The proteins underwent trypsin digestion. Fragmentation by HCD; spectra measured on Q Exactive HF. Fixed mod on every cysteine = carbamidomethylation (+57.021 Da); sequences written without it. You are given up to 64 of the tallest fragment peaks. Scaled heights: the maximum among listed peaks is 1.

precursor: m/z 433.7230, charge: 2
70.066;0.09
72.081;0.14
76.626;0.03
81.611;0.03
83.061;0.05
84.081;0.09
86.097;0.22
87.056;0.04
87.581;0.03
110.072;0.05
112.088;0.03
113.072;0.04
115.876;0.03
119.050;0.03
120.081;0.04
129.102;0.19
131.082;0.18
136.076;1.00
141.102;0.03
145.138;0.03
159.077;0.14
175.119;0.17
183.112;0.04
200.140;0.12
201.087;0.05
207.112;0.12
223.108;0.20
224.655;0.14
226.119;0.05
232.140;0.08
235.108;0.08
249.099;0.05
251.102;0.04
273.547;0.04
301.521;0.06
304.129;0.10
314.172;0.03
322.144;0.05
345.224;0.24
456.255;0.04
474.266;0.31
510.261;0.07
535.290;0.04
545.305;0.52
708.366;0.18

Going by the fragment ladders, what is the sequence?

Charge 2+ and m/z 433.7230 put the neutral mass of the precursor at 865.431 Da.

y series, read from the C-terminus, beginning at water plus a proton (19.018):
y1 175.119: +156.101 = R
y2 232.140: +57.021 = G
y3 345.224: +113.084 = L/I
y4 474.266: +129.042 = E
y5 545.305: +71.039 = A
y6 708.366: +163.061 = Y
From the end of the y ladder to the whole peptide (MH+): 158.07 = a mass that would fit A + S, or G + T

With a proton (1.007) as the starting point, the b ladder from the N-terminus reads:
b2 159.077: +158.070 = a mass that would fit A + S, or G + T
b3 322.144: +163.067 = Y

What the steps support is <gap 158.070>YAELGR; they leave the rest open. L = Leu or Ile.

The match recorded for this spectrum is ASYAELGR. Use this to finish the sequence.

158.070: AS, 158.069 by calculation
Whole peptide: calculated 865.429 Da, measured 865.431.

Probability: 0.99
Fragment matches:
* 136.076 = Imm-Y
* 545.305 = y5
* 474.266 = y4
* 345.224 = y3
* 86.097 = Imm-L/I
* 223.108 = internal-SY-CO
* 131.082 = a2
* 708.366 = y6
* 175.119 = y1
* 159.077 = b2
* 207.112 = internal-YA-CO
* 304.129 = b3-H2O
* 235.108 = internal-YA
* 232.140 = y2
* 201.087 = internal-AE
* 322.144 = b3
* 251.102 = internal-SY
* 456.255 = y4-H2O
* 314.172 = internal-AEL
* 112.088 = Imm-R-NH3